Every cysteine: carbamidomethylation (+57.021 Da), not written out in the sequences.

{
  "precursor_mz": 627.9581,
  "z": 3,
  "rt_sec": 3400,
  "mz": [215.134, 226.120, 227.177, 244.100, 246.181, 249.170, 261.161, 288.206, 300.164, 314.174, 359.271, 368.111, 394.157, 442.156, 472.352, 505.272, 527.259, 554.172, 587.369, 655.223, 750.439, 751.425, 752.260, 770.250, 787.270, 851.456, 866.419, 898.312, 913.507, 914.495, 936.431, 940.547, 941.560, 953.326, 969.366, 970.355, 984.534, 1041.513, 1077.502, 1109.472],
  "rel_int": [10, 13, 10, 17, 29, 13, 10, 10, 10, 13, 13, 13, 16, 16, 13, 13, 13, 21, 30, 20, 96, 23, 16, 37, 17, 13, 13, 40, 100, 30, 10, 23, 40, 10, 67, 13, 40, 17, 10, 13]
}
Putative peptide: GEHDDTDQAYYDLIVK
How sure: almost certain
Elemental formula: C82H120N20O31
Mass error: +5.1 ppm
Matched intensity: 55%
Cleavages seen: 9 of 15
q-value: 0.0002
Residues the ladder does not order: G1-T6, V15-K16
Interpreted peaks:
913.51,y7
750.44,y6
969.37,b9
898.31,b8
984.53,y8
770.25,b7
587.37,y5
246.18,y2
655.22,b6
752.26,b7-H2O
359.27,y3
472.35,y4
227.18,internal LI

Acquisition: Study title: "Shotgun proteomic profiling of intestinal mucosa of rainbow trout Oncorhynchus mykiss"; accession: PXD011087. The sample was obtained from Oncorhynchus mykiss. The sample: material: posterior intestinal mucosa; treatment: Yersinia ruckeri biotype 2 (A7959-11) bath exposure; time: 3 days post exposure; extract: FASP tryptic digest. Proteins were digested with trypsin. MS/MS acquired on TripleTOF 5600.